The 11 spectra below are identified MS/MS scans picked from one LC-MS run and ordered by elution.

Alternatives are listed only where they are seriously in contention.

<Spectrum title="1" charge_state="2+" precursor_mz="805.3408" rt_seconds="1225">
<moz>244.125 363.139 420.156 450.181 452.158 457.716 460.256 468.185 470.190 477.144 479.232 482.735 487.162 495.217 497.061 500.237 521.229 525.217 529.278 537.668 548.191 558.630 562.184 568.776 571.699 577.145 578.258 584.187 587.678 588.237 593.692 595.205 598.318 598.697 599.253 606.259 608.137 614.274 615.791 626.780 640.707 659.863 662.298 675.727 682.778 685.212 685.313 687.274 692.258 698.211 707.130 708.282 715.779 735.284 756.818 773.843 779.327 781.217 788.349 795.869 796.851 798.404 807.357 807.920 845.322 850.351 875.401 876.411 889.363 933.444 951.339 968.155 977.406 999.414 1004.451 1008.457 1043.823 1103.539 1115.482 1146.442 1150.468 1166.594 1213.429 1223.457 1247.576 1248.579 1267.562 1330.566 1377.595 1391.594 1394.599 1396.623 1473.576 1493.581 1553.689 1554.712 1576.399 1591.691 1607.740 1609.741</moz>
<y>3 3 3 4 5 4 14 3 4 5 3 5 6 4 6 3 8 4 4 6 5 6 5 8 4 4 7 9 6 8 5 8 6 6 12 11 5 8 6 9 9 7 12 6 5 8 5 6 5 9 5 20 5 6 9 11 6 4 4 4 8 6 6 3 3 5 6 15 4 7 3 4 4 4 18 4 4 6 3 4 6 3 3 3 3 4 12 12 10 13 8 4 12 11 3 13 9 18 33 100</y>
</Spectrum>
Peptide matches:
1. SQM[+15.9949]SGVEAAASDPSEK [very likely]
PTMs: oxidation on M3
Assigned peaks: b3 363.139, a6 578.258, b6-18 588.237, b6 606.259, y6 662.298, b7 735.284, parent-17(2+) 796.851, y9 875.401, y10 1004.451, y11 1103.539, b12 1150.468, y13 1247.576, y13+i 1248.579, y14-17 1377.595, y14 1394.599

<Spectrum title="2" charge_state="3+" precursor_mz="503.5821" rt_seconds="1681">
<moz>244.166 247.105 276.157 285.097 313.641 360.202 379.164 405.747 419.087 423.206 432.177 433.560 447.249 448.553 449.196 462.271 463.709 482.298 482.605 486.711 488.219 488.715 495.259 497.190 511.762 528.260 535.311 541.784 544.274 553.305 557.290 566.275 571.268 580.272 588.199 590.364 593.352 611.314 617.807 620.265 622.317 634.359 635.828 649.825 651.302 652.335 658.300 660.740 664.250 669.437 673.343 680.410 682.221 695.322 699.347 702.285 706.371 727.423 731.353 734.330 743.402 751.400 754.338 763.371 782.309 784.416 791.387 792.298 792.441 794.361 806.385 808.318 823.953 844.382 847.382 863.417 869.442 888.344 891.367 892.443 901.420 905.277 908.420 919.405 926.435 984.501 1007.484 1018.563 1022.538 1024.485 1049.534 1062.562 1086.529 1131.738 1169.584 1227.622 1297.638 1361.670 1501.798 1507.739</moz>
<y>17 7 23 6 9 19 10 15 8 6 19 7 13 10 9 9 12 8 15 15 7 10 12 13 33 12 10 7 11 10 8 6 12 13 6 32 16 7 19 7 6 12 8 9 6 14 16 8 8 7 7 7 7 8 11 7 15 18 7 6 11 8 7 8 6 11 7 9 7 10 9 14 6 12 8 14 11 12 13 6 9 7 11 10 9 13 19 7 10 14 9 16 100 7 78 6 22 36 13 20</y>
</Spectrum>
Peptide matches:
1. FKM[+15.9949]PDM[+15.9949]HFKAPK [very likely]
PTMs: oxidation on M3 and oxidation on M6
Assigned peaks: y2 244.166, b3 423.206, y5 590.364, y6 727.423, b6 782.309, y9-64 1022.538, y9 1086.529, y11 1361.670

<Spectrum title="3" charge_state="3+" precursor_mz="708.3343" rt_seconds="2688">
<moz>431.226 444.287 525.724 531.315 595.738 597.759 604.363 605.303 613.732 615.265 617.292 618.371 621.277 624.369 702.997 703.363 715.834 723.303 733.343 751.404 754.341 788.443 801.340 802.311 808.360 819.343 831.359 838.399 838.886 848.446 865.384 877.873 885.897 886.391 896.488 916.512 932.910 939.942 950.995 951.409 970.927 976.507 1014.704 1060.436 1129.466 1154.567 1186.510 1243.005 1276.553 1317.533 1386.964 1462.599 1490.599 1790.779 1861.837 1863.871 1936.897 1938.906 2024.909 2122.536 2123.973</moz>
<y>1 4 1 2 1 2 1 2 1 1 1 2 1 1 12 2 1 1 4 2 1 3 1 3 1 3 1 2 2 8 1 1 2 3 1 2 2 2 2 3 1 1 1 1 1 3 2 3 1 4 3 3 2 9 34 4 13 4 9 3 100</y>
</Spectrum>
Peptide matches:
1. SKSQDADSPGSSGAPENLTFK [very likely]
PTMs: none
Assigned peaks: b4 431.226, b6 617.292, y6 751.404, b8-18 801.340, b8-17 802.311, b17(2+) 808.360, b8 819.343, y7 848.446, y9 976.507, b11 1060.436, b12-18 1129.466, b13-18 1186.510

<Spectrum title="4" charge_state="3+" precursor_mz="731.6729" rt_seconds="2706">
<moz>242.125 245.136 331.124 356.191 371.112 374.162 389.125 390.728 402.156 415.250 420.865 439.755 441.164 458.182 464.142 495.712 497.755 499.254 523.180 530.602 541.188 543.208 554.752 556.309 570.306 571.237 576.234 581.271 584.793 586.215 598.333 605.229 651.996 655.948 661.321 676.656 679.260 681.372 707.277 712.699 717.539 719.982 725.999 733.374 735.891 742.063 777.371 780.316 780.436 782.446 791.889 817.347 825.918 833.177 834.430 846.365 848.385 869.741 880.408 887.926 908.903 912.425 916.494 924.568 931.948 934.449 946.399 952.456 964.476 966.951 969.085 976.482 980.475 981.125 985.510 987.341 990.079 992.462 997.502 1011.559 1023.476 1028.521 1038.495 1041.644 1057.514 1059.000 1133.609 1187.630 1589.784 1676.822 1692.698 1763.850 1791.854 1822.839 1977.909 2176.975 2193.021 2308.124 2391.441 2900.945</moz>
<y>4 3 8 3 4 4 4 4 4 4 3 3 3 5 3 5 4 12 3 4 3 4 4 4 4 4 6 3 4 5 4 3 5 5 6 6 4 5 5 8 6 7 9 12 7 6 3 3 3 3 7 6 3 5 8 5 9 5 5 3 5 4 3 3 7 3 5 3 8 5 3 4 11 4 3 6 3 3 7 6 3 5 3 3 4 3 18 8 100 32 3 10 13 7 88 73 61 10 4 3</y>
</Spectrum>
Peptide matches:
1. SQDADSPGSSGAPENLTFKER [very likely]
PTMs: none
Assigned peaks: b3 331.124, b4 402.156, b6-18 586.215, parent-17(3+) 725.999, y17-17(2+) 887.926, y18(2+) 931.948, y9 1133.609, y15 1589.784, y16 1676.822, y17 1791.854, y19 1977.909

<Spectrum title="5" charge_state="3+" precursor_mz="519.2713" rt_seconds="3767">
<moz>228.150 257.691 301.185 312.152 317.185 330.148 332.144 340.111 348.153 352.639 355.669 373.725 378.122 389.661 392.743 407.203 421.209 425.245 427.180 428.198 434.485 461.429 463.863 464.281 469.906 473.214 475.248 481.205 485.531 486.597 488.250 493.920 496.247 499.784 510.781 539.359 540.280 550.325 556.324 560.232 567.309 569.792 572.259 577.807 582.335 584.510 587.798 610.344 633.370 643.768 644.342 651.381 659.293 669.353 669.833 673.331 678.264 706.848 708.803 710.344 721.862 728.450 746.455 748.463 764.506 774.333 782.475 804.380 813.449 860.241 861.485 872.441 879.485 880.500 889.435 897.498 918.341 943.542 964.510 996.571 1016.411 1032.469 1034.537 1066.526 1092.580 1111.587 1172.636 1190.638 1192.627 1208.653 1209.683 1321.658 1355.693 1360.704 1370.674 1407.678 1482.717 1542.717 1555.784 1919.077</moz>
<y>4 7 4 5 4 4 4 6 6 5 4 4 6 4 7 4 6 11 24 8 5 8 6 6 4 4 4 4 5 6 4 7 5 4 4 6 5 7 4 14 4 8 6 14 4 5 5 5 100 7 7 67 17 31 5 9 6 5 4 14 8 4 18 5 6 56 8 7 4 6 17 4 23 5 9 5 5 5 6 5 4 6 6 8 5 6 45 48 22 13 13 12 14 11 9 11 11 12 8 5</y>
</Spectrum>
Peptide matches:
1. ISM[+15.9949]PDVDLHVKGTK [very likely]
PTMs: oxidation on M3
Assigned peaks: PDV internal 312.152, b3-18 330.148, b3 348.153, PDVD internal 427.180, b5 560.232, y6-18 651.381, b6 659.293, y12-18(2+) 669.353, y12-17(2+) 669.833, y13(2+) 721.862, b7 774.333, y7 782.475, y8-18 879.485, y8-17 880.500, y8 897.498, y9 996.571, y10 1111.587, y11-18 1190.638, y11 1208.653, y12 1355.693

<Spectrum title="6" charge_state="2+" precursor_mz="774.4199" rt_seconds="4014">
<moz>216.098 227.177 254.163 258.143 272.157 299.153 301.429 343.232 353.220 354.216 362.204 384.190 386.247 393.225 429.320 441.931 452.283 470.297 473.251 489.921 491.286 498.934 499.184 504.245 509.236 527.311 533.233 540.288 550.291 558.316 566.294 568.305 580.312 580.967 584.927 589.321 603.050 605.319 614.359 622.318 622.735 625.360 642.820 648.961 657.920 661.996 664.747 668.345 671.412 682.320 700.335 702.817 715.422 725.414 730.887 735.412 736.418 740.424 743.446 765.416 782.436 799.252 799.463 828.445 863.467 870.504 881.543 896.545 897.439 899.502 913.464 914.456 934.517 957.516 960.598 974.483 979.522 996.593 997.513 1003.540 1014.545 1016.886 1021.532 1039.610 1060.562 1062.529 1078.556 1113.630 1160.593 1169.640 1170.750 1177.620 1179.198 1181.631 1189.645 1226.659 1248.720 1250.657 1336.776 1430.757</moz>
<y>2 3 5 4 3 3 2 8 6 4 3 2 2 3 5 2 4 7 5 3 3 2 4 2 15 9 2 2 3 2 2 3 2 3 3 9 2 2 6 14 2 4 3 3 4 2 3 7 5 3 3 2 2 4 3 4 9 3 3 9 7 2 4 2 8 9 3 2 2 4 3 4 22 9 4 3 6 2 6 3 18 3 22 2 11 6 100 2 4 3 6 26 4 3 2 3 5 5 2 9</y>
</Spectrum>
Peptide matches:
1. VLSAVGSAQLLM[+15.9949]SQK [near certain]
PTMs: oxidation on M12
Assigned peaks: SQ internal 216.098, LL internal 227.177, y2-17 258.143, b4-18 353.220, y3 362.204, b5-18 452.283, b5 470.297, y4 509.236, b6 527.311, y11-18(2+) 580.312, y11(2+) 589.321, b7 614.359, y5 622.318, y13(2+) 668.345, y6-64 671.412, y6 735.412, parent-18(2+) 765.416, y7-64 799.463, y7 863.467, y8-64 870.504, y8 934.517, y9-18 1003.540, y9 1021.532, b11 1039.610, y10-18 1060.562, y10 1078.556, y11-64 1113.630, y11-17 1160.593, b12-17 1169.640, y11 1177.620, y14-18 1430.757

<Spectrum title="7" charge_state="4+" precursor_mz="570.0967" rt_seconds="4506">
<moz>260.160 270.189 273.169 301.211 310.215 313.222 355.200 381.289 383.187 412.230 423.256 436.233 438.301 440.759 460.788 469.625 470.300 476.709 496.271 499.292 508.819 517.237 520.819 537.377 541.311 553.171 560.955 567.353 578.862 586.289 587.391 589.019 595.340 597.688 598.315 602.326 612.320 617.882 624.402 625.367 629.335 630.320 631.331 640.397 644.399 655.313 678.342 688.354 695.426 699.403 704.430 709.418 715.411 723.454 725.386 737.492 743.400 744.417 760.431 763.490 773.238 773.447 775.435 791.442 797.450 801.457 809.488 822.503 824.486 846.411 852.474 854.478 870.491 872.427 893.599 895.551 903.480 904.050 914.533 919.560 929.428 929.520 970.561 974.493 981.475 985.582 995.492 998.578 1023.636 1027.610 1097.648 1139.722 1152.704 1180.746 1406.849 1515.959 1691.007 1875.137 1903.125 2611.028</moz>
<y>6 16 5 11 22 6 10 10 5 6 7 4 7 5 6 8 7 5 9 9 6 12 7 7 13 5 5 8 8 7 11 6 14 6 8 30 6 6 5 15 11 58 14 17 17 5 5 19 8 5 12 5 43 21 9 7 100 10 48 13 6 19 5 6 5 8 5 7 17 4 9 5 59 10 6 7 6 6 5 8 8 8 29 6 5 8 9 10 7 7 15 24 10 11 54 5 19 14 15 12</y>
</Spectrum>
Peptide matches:
1. GRSDTLIKPVLVKPEGVLVEK [near certain]
PTMs: none
Assigned peaks: a3 273.169, KPE internal 355.200, y13(3+) 469.625, y4-18 470.300, b5 517.237, PVLVK internal 537.377, PEGVLV internal 595.340, a6 602.326, b6-18 612.320, b6 630.320, b12(2+) 640.397, y6 644.399, b13-18(2+) 695.426, b13(2+) 704.430, a7 715.411, b7-18 725.386, b7 743.400, y7 773.447, y8-18 852.474, b8-17 854.478, y8 870.491, y9 998.578, y10 1097.648, y13 1406.849, b16 1691.007, a18 1875.137, b18 1903.125

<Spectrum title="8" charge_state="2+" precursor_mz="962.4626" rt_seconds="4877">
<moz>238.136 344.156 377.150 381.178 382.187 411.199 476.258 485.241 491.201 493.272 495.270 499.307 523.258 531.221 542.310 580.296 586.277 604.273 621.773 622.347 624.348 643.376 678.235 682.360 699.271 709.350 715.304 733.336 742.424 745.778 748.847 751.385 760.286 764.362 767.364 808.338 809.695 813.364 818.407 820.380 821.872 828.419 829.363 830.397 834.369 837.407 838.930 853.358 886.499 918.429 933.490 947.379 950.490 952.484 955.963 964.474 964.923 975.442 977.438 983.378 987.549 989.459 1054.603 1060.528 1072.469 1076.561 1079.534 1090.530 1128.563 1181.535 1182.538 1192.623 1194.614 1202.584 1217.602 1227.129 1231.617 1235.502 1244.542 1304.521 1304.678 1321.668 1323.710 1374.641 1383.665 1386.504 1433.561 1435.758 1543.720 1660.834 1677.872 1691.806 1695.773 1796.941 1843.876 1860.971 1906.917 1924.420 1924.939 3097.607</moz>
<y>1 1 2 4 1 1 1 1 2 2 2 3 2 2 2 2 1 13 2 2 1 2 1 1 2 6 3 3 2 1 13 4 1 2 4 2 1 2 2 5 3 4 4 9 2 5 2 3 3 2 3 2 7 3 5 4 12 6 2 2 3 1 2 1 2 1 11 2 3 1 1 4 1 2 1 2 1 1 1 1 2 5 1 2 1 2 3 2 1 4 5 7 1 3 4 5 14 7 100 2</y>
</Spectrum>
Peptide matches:
1. TMQELEIELQSQLSM[+15.9949]K [very likely]
PTMs: oxidation on M15
Assigned peaks: y3 381.178, y6 709.350, y7-17 820.380, y7 837.407, y8-64 886.499, y8 950.490, y9 1079.534, y10 1192.623, y11 1321.668

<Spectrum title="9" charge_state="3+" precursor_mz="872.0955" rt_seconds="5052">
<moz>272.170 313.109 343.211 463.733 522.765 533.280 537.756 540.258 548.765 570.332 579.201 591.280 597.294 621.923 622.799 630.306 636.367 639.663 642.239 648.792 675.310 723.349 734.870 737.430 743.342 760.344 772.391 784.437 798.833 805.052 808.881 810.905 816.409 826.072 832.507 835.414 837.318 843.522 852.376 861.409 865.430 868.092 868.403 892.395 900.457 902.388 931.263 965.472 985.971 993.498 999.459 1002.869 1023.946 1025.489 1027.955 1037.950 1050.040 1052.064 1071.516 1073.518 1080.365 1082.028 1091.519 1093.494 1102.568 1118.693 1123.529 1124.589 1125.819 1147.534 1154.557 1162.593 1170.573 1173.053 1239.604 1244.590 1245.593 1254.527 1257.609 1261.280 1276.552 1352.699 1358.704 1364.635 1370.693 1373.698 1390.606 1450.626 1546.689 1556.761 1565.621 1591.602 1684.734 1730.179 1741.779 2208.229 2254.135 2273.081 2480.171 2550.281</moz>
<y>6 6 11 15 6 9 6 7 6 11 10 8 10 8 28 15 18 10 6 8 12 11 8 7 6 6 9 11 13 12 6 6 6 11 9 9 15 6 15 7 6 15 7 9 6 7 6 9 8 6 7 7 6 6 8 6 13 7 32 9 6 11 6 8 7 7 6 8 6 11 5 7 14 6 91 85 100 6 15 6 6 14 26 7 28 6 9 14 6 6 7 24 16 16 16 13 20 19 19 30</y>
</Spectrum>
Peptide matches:
1. VEM[+15.9949]RVPDVEVSLPSM[+15.9949]EVDVQAPR [very likely]
PTMs: oxidation on M3 and oxidation on M15
Assigned peaks: y2 272.170, y3 343.211, y5 570.332, y11(2+) 622.799, y14(2+) 772.391, y7 784.437, b17(2+) 965.472, b9 1071.516, y10 1147.534, b10 1170.573, b11-18 1239.604, y11 1244.590, y11+i 1245.593, b11 1257.609, b12-18 1352.699, b12 1370.693

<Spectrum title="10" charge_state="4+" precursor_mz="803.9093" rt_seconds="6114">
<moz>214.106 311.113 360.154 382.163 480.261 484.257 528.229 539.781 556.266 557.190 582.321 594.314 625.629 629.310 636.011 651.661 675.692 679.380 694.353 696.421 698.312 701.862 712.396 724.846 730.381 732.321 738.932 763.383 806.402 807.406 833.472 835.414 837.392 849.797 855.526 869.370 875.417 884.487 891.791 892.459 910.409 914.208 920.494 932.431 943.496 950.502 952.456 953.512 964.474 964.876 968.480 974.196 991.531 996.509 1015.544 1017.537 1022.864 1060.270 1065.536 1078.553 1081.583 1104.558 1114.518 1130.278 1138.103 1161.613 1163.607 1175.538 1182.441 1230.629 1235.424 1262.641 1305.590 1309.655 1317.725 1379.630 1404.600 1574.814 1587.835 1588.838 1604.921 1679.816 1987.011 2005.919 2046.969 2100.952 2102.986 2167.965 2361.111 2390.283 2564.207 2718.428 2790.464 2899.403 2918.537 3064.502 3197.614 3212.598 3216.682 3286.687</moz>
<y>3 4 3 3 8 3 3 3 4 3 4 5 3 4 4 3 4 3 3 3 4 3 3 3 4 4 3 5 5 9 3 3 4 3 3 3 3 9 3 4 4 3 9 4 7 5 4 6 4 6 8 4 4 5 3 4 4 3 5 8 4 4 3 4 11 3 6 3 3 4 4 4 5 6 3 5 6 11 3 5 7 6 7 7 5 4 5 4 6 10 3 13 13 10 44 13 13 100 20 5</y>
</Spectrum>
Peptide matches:
1. FM[+15.9949]QASEDLLKEHYVDLKDRPFFAGLVK [very likely]
PTMs: oxidation on M2
Assigned peaks: y15(2+) 884.487, y17(2+) 1017.537, b26(3+) 1022.864, y18(2+) 1081.583, y14 1604.921, b17-17 2046.969, y24 2790.464, y25 2918.537

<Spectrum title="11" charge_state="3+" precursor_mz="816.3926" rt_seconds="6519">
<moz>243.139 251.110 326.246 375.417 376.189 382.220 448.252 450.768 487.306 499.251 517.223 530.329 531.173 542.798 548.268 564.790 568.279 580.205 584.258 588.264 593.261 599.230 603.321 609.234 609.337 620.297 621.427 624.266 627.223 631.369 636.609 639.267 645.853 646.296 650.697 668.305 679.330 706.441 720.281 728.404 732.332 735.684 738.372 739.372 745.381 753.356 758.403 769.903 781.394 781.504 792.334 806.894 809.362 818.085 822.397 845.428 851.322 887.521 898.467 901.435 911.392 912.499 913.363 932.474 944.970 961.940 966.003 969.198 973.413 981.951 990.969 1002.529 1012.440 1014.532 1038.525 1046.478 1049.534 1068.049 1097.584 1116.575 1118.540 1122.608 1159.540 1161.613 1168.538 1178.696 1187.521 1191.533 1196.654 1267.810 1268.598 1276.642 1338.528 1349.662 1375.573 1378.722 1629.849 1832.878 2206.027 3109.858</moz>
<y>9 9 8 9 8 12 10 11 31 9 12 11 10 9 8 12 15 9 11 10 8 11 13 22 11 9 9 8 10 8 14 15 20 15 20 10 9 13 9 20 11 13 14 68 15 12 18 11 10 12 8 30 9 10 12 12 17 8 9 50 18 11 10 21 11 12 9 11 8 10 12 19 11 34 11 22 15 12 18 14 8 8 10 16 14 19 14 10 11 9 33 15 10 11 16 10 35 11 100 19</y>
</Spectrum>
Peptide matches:
1. IEIDNGDELTADFLYEEVHPK [very likely]
PTMs: none
Assigned peaks: y8-17(2+) 499.251, y5 609.337, y19(3+) 735.684, y6 738.372, y13(2+) 781.394, y7 901.435, y8 1014.532, y18(2+) 1046.478, y9 1161.613, y10 1276.642

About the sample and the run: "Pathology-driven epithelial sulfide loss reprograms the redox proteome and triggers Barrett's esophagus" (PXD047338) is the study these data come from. Sample: Homo sapiens. Conditions of this sample: material: esophageal biopsy. The protease used was trypsin. The measurements were made on timsTOF Pro 2.